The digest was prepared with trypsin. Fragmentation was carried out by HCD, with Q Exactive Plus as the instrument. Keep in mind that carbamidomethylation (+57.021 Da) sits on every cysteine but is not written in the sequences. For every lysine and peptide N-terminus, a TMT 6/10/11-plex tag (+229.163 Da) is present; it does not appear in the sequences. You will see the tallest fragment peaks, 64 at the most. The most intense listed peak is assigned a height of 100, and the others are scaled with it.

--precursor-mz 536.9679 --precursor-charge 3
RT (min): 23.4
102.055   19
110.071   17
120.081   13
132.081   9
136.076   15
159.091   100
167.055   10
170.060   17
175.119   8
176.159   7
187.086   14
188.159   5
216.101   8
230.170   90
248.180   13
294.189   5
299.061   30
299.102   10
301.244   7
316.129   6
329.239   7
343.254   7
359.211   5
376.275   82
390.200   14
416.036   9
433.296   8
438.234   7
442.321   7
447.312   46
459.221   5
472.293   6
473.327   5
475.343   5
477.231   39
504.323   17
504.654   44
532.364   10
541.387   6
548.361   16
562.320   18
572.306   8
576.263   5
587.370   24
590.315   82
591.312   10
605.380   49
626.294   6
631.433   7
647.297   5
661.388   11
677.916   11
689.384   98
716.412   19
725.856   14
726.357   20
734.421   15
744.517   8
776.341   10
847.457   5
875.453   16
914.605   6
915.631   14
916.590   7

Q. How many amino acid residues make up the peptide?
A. 10 amino acid residues.

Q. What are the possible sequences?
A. CSLVWEGTAK [secure, 99%]

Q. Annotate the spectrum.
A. 102.055 -> imm. E, 159.091 -> imm. W, 230.170 -> whole tag, 294.189 -> y4-H2O(2+), 316.129 -> int. WE, 376.275 -> y1, 390.200 -> b1, 447.312 -> y2, 459.221 -> b2-H2O, 477.231 -> b2, 548.361 -> y3, 562.320 -> a3, 572.306 -> b3-H2O, 587.370 -> y4-H2O, 590.315 -> b3, 605.380 -> y4, 661.388 -> a4, 689.384 -> b4, 716.412 -> y5-H2O, 734.421 -> y5

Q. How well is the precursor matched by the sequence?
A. By calculation the m/z is 536.9655, which means an error of +4.4 ppm.

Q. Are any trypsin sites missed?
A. No.